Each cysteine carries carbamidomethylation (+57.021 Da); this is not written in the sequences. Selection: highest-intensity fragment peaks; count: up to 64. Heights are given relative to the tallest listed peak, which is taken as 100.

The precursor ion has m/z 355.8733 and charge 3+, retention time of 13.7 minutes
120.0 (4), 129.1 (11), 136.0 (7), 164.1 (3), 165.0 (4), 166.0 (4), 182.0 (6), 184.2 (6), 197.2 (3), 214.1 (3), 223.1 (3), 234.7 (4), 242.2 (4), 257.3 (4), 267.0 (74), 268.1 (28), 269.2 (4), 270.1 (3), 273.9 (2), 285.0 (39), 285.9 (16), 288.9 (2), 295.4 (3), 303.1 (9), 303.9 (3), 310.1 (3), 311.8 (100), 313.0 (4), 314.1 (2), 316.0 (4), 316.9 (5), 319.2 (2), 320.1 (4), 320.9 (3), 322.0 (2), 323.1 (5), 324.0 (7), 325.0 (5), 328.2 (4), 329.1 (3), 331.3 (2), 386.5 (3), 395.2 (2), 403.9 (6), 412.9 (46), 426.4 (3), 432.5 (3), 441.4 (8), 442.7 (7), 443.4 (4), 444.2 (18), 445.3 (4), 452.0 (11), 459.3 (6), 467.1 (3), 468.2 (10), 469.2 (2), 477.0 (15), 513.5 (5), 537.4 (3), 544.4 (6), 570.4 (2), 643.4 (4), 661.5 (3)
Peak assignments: [(136.0, "imm Y"), (182.0, "y1"), (310.1, "y2"), (311.8, "y5 2+"), (412.9, "y7 2+"), (444.2, "b4"), (445.3, "b4 isotope"), (468.2, "y8-H2O 2+ or y8-NH3 2+"), (477.0, "y8 2+")]
Best match: LKSDGRVKY
Confidence: 99%
Other contenders: none close
PTMs: none | Chemical formula: C47H80N14O14 | Calculated monoisotopic mass: 1064.5978 Da | Error: +0.2 ppm | Bonds covered: 5 of 8 | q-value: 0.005 | Protein: Apolipoprotein B-100 (APOB, P04114) | Order taken from the database: S3-D4, G5-V7

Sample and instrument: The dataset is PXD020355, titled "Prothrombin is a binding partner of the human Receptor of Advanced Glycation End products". The analysed material came from Homo sapiens. Conditions of this sample: material: plasma; extract: pull-down eluate, SDS-PAGE gel band, trypsin and chymotrypsin in-gel digest; fraction: gel spot 35. Digestion protease: chymotrypsin. Instrument and fragmentation method: LTQ Orbitrap, CID. Fragment tolerance: 0.5 m/z.